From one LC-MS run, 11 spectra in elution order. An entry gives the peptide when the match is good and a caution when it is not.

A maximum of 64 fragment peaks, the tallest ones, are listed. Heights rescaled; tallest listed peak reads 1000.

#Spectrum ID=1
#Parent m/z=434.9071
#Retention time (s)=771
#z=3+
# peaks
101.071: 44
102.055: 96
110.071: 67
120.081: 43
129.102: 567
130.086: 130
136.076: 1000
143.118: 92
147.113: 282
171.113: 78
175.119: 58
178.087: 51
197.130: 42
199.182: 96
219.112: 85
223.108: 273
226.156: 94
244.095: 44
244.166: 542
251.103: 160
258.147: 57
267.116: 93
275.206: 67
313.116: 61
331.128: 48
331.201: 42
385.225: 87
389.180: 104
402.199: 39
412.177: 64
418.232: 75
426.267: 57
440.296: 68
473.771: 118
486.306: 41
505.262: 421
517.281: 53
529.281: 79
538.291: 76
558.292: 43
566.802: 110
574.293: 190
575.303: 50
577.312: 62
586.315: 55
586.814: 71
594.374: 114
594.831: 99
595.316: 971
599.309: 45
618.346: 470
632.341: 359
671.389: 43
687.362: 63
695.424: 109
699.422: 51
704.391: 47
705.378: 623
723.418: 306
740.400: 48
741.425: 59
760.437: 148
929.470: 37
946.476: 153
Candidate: IGGESVKPYQPK
Match probability: 0.99
Matched peaks:
imm Q 101.071
imm E 102.055
y1-18 129.102
y1-17 130.086
imm Y 136.076
a2 143.118
y1 147.113
b2 171.113
y2-18 226.156
internal GGE 244.095
y2 244.166
internal GGES 331.128
internal PYQ 389.180
y8^2 473.771
y4-18 517.281
y9-18^2 529.281
y9^2 538.291
y10-17^2 558.292
y10^2 566.802
y11-18^2 586.315
y11-18^2+i 586.814
y11^2 595.316
y5 632.341
y6 760.437

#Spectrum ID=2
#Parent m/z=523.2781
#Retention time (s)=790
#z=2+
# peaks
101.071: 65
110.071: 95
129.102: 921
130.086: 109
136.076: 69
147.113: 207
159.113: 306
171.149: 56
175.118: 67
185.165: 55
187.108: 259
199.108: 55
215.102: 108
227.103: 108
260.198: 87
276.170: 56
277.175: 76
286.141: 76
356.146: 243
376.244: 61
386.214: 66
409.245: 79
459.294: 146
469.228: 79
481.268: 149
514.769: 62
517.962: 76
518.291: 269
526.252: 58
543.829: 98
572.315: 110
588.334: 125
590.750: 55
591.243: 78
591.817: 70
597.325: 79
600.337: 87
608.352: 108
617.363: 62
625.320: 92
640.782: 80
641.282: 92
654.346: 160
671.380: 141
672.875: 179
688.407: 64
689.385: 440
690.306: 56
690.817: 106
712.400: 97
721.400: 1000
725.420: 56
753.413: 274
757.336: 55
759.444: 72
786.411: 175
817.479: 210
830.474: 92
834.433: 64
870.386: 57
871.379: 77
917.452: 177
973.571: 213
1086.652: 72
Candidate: KMDVSVGPGR
Match probability: 0.90
Matched peaks:
y1 175.118
y4 386.214
parent-17^2 514.769
y6 572.315
y7 671.380
y8 786.411
y9 917.452
Probably mixed in: KPEEIGVKTEAQIK [z=3] - y1 147.113, y2 260.198, y4 459.294, y5 588.334, b5 597.325, b6 654.346, y6 689.385, b7 753.413, y7 817.479, y9 973.571, y10 1086.652

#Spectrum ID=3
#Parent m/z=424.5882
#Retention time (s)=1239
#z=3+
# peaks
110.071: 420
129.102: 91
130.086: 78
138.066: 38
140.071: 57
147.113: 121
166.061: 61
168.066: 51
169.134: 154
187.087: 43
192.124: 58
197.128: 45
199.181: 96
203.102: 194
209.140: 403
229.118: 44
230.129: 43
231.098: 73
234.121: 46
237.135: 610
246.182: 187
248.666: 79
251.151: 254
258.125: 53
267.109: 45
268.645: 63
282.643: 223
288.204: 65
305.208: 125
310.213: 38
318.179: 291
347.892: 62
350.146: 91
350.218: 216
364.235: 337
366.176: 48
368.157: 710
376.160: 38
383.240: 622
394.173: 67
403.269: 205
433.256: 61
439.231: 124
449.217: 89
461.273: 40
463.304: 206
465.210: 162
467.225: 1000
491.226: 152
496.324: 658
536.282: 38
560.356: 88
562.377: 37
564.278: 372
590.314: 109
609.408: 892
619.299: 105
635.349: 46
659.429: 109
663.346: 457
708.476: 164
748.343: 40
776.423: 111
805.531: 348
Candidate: TEHVPVLIHVK
Match probability: 0.99
Matched peaks:
imm H 110.071
y1-18 129.102
y1-17 130.086
y1 147.113
internal VP-28 169.134
y3^2 192.124
internal VP 197.128
a2 203.102
internal HV-28 209.140
b2 231.098
internal HV 237.135
y2 246.182
y4^2 248.666
internal IH 251.151
internal EH 267.109
b5^2 282.643
y5^2 305.208
internal PVL 310.213
y9^3 347.892
b3-18 350.146
internal IHV 350.218
internal LIH 364.235
internal EHV 366.176
b3 368.157
y3 383.240
y7^2 403.269
internal HVPV 433.256
a4 439.231
b4-18 449.217
internal VLIH 463.304
b4 467.225
y4 496.324
a5 536.282
internal PVLIH 560.356
b5 564.278
y5 609.408
a6 635.349
internal PVLIHV 659.429
b6 663.346
y6 708.476
b7 776.423
y7 805.531

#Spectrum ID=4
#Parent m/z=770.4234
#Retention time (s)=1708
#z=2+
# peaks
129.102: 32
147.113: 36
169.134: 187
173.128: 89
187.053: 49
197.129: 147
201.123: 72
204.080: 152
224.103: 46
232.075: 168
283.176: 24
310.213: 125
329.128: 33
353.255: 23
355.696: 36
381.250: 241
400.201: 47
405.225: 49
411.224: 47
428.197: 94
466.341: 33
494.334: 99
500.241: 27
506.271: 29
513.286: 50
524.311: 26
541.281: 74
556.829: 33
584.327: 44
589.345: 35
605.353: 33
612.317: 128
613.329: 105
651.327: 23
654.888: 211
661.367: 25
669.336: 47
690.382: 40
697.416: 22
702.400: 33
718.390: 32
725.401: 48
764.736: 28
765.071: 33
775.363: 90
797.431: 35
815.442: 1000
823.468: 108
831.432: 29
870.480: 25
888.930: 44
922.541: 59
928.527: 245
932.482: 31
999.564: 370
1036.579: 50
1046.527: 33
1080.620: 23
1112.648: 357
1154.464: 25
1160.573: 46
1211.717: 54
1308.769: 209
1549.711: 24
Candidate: GC[+71.0371]PVLAIPGHITYK
Match probability: 0.90
Matched peaks:
y1-18 129.102
y1 147.113
internal PV-28 169.134
internal PV 197.129
a2 204.080
b2 232.075
internal PVL 310.213
b3 329.128
internal PVLA 381.250
a4 400.201
internal IPGH 405.225
y3 411.224
b4 428.197
internal PVLAI 494.334
internal PGHIT 506.271
a5 513.286
y4 524.311
b5 541.281
y10^2 556.829
a6 584.327
b6 612.317
y12^2 654.888
y5 661.367
internal PGHITY 669.336
y6 718.390
b7 725.401
y7-18 797.431
y7 815.442
y8 928.527
y9 999.564
y10 1112.648
y11 1211.717
y12 1308.769

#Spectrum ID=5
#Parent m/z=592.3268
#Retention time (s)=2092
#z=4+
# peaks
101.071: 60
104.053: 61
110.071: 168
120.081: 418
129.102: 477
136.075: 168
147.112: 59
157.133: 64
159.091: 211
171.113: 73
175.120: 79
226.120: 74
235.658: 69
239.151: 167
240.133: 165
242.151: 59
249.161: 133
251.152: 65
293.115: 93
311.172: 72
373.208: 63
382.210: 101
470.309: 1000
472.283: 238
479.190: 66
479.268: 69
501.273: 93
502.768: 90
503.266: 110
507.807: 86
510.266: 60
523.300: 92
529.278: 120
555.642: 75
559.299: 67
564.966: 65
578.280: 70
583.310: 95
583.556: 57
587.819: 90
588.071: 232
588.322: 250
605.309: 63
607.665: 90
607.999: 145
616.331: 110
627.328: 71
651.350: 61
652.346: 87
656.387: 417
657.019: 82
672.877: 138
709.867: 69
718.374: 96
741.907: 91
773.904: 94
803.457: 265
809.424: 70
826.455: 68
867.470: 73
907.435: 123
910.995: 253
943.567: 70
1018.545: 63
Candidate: QKAAFPLEHIADNKFWPVVR
Match probability: 0.90
Matched peaks:
a1 101.071
imm H 110.071
b2-18^2 120.081
imm W 159.091
y1 175.120
y4^2 235.658
b2-18 239.151
b2-17 240.133
internal HI 251.152
b3-17 311.172
b4-17 382.210
y4 470.309
b9-18^2 502.768
b9-17^2 503.266
y8^2 523.300
b5-17 529.278
internal KFWP 559.299
parent-18^4 587.819
parent-17^4 588.071
parent-17^4+i 588.322
y15^3 607.665
y15^3+i 607.999
y10^2 616.331
b12-18^2 652.346
y5 656.387
y11^2 672.877
b13^2 718.374
b14-17^2 773.904
y6 803.457
b8-18 867.470
y15^2 910.995

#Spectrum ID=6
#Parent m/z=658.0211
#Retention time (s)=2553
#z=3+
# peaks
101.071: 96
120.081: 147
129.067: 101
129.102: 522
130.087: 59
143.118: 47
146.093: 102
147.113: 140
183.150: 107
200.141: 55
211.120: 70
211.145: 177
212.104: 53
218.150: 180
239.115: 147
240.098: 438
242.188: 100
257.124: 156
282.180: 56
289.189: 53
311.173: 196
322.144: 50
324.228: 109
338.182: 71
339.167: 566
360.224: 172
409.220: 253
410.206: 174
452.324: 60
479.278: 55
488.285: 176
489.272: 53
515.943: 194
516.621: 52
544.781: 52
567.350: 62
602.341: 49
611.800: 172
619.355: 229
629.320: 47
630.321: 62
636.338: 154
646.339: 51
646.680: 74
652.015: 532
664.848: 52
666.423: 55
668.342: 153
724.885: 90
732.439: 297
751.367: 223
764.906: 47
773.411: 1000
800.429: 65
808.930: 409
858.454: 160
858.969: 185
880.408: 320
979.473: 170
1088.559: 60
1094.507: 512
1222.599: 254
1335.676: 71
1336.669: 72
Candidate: QQVAPLLKDVEDFEAAAK
Match probability: 0.99
Matched peaks:
a1 101.071
imm F 120.081
y1-18 129.102
y1-17 130.087
y1 147.113
internal PL-28 183.150
y2-18 200.141
internal PL 211.145
y2 218.150
b2-18 239.115
b2-17 240.098
internal LK 242.188
b2 257.124
internal APL 282.180
y3 289.189
internal PLL 324.228
b3-18 338.182
b3-17 339.167
y4 360.224
b4-18 409.220
b4-17 410.206
internal PLLK 452.324
b9-18^2 488.285
y5 489.272
internal PLLKD 567.350
b11-18^2 602.341
y11^2 611.800
b6-18 619.355
y6 636.338
parent-18^3 652.015
internal PLLKDV 666.423
y12^2 668.342
y13^2 724.885
b7-18 732.439
y7 751.367
y14-17^2 764.906
y14^2 773.411
y15-17^2 800.429
y15^2 808.930
y16^2 858.454
y8 880.408
y9 979.473
y10 1094.507
y11 1222.599
y12 1335.676
y12+i 1336.669

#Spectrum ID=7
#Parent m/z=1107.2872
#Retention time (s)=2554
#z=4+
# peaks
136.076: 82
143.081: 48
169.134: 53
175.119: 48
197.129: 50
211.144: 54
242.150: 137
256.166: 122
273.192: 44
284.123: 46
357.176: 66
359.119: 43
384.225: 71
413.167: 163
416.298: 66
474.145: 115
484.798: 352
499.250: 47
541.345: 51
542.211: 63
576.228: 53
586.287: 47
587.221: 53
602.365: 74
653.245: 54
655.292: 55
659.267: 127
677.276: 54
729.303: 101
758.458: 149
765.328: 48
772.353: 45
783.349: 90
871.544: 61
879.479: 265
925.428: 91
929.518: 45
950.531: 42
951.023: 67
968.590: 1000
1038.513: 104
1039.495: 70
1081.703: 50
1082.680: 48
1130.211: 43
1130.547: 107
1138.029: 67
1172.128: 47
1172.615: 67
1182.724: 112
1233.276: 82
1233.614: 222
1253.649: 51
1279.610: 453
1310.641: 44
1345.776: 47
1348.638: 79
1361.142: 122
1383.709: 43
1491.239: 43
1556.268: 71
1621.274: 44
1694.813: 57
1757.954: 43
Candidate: AAIQDDDPVIFMESEQMYGDKGEVPEGEYTLPLGVADIKR
Match probability: 0.99
Matched peaks:
imm Y 136.076
b2 143.081
internal PV-28 169.134
y1 175.119
internal PV 197.129
internal LP 211.144
internal IQ 242.150
b3 256.166
internal PEG 284.123
internal IQD 357.176
internal QDD 359.119
b4 384.225
internal PEGE 413.167
y3 416.298
internal QDDD 474.145
y9^2 484.798
b5 499.250
y10^2 541.345
internal PEGEY 576.228
y5 602.365
internal PEGEYT 677.276
b7 729.303
y7 758.458
y8 871.544
y16^2 879.479
b9 925.428
y9 968.590
b10 1038.513
y30^3 1130.211
y30^3+i 1130.547
y22^2 1172.128
y11 1182.724
y33^3 1233.276
y33^3+i 1233.614
y23^2 1253.649
y24-17^2 1310.641
y12 1345.776
y27^2 1491.239
y29^2 1621.274
y30^2 1694.813
y16 1757.954

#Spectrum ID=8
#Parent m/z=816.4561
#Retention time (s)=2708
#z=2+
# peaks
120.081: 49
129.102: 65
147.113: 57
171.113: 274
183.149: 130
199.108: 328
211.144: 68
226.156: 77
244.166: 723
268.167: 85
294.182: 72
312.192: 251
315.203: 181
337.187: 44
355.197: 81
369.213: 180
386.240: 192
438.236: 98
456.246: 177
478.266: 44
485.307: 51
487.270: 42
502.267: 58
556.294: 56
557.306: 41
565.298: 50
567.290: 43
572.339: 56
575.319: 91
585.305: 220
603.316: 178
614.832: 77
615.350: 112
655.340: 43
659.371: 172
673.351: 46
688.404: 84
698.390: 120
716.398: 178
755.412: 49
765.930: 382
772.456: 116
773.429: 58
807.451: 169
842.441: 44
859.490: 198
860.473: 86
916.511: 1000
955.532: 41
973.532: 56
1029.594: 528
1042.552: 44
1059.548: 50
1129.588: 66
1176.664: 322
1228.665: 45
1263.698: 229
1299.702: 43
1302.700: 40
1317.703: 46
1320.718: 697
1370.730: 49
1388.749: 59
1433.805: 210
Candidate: TPIGSFLGSLSSVAAPK
Match probability: 0.99
Matched peaks:
imm F 120.081
y1-18 129.102
y1 147.113
a2 171.113
internal PI-28 183.149
b2 199.108
internal PI 211.144
y2-18 226.156
y2 244.166
internal PIG 268.167
b3-18 294.182
b3 312.192
y3 315.203
internal PIGS 355.197
b4 369.213
y4 386.240
b5-18 438.236
b5 456.246
y5 485.307
internal PIGSF 502.267
y6 572.339
a6 575.319
b6-18 585.305
b6 603.316
internal PIGSFL 615.350
y7 659.371
a7 688.404
b7-18 698.390
b7 716.398
b8-18 755.412
y16^2 765.930
y8 772.456
parent-18^2 807.451
b9-18 842.441
y9 859.490
y10 916.511
b10-18 955.532
b10 973.532
y11 1029.594
b11-18 1042.552
b12-18 1129.588
y12 1176.664
b13-18 1228.665
y13 1263.698
b14-18 1299.702
y14-18 1302.700
b14 1317.703
y14 1320.718
b15-18 1370.730
b15 1388.749
y15 1433.805

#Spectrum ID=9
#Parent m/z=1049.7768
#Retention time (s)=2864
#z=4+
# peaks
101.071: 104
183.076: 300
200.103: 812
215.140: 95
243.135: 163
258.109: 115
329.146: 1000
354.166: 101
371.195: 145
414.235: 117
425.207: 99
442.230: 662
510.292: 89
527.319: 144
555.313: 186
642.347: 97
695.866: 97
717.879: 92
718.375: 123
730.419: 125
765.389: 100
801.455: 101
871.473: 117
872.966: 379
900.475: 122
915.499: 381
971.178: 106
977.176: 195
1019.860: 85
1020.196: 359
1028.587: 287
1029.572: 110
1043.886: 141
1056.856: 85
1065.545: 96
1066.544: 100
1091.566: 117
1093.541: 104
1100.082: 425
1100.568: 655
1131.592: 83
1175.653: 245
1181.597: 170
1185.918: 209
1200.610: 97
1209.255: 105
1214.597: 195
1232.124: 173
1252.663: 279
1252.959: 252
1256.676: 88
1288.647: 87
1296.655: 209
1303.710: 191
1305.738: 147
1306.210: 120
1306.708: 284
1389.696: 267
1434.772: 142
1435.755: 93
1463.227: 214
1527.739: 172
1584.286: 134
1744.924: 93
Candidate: AQELLSSTAQLEFWETYPKNDPNVMQFINAANEKLR
Match probability: 0.99
Matched peaks:
imm Q 101.071
b2-17 183.076
b2 200.103
internal EL-28 215.140
internal EL 243.135
internal QE 258.109
b3 329.146
internal QEL 371.195
a4 414.235
b4-17 425.207
b4 442.230
a5 527.319
b5 555.313
b6 642.347
y12^2 717.879
y12^2+i 718.375
y6 730.419
y7 801.455
y15^2 872.966
y8 915.499
y9 1028.587
y19-17^2 1091.566
y19^2 1100.082
y10 1175.653
y20^2 1181.597
y31^3 1214.597
y21^2 1232.124
y22^2 1296.655
y11 1303.710
y23^2 1389.696
y12 1434.772
y24^2 1463.227
y25^2 1527.739
y26^2 1584.286
y15 1744.924

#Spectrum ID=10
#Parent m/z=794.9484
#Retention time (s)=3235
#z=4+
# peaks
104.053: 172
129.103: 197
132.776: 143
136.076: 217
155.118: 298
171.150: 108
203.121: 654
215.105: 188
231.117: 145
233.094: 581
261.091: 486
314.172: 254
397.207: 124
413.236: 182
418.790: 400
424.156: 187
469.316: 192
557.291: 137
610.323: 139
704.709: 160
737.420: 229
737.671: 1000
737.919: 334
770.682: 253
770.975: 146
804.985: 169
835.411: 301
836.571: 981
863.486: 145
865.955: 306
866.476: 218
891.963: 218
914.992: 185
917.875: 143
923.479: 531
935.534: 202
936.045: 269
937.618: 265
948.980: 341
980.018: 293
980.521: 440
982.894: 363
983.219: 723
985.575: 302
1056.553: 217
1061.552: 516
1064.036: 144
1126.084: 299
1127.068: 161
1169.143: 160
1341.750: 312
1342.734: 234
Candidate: VMPVYHIVETAKEAMEALNITPIIKPIR
Match probability: 0.60
Could also be: other - 0.40
Matched peaks:
imm M 104.053
imm Y 136.076
a2 203.121
b2 231.117
internal EAL 314.172
y7^2 418.790
y8^2 469.316
y26^4 737.420
y14^2 804.985
y7 836.571
y8 937.618
y26^3 982.894
b19^2 1064.036

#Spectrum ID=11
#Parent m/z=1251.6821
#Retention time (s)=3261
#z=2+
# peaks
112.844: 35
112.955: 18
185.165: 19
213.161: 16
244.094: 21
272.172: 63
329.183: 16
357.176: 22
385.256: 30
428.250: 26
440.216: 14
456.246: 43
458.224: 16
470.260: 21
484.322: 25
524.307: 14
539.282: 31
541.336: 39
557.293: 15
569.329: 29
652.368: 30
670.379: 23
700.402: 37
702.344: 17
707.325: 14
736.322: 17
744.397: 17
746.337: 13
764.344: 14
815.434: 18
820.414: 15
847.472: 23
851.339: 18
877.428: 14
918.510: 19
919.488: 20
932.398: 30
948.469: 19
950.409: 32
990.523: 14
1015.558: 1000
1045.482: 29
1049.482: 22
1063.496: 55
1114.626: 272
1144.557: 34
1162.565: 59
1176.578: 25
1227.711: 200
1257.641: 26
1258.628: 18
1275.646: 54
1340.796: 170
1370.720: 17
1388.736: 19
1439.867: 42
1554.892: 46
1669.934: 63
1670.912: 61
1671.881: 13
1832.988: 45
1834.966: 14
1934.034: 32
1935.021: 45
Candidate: IVGEGLTYDDVLLVPAFSEVLPR
Match probability: 0.99
Matched peaks:
a2 185.165
b2 213.161
internal GEG 244.094
y2 272.172
internal GEGL 357.176
y3 385.256
a5 428.250
b5 456.246
y4 484.322
a6 541.336
b6 569.329
b7-18 652.368
b7 670.379
y6 700.402
b8-18 815.434
y7 847.472
y8 918.510
b9 948.469
y9 1015.558
b10-18 1045.482
b10 1063.496
y10 1114.626
b11-18 1144.557
b11 1162.565
y11 1227.711
b12-18 1257.641
b12 1275.646
y12 1340.796
b13-18 1370.720
b13 1388.736
y13 1439.867
y14 1554.892
y15 1669.934
y16 1832.988
y17 1934.034

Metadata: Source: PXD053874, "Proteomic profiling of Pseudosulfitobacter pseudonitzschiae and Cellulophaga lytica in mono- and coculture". The study's record names Cellulophaga lytica and Pseudosulfitobacter pseudonitzschiae. Sample conditions: material: cells from agar colonies; medium: RMAR agar (1.2% agar). The digesting enzyme was trypsin. How were the spectra acquired? On Orbitrap Exploris 480, using HCD.